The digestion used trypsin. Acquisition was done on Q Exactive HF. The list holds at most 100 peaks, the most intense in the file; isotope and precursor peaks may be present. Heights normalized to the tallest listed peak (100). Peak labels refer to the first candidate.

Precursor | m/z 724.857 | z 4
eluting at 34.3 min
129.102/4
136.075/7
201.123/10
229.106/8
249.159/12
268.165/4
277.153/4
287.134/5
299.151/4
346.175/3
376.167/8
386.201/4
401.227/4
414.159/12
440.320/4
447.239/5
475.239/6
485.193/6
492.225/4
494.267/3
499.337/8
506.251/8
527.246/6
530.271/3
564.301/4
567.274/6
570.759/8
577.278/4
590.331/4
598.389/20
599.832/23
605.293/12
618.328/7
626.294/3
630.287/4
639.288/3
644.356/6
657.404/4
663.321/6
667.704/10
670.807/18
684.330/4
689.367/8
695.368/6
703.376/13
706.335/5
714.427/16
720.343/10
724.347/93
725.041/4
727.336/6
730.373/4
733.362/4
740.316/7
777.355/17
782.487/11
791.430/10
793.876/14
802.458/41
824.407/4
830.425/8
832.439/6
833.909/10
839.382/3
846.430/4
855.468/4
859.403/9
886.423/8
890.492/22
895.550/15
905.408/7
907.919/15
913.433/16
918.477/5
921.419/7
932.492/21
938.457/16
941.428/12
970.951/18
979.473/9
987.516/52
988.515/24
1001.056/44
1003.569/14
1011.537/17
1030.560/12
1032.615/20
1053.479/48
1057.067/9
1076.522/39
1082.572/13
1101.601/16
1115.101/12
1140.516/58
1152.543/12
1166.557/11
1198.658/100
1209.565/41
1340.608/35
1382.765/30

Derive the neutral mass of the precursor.
Applying (m/z − 1.00728) × 4 yields 2895.399 Da.

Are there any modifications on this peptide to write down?
Yes, the peptide is modified: deamidation on N19.

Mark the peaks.
y1-18 = 129.10; imm(Y) = 136.08; y2-17 = 201.12; internal-PMF = 376.17; y4-18 = 386.20; internal-PSND = 414.16; b4 = 440.32; internal-PSNDA = 485.19; y9^2 = 527.25; y5 = 567.27; b6 = 598.39; y11^2 = 605.29; y12^2 = 670.81; y6 = 695.37; y13^2 = 720.34; y14^2 = 793.88; y7 = 824.41; y15^2 = 859.40; y16^2 = 907.92; y8-17 = 921.42; y8 = 938.46; b10 = 1011.54; y9 = 1053.48; b11 = 1082.57; y10 = 1152.54; y11 = 1209.57; y12 = 1340.61

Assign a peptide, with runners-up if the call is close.
KVVISAPSNDAPMFVMGVN(deam)NEKYDAAK (very high, 98%)

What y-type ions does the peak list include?
y5, y6, y7, y8, y9, y10, y11, y12, y13, y14, y15 and y16.

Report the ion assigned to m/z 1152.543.
The ion at m/z 1152.543 is y10, corresponding to the last 10 residues (VNNEKYDAAK), charge 1+.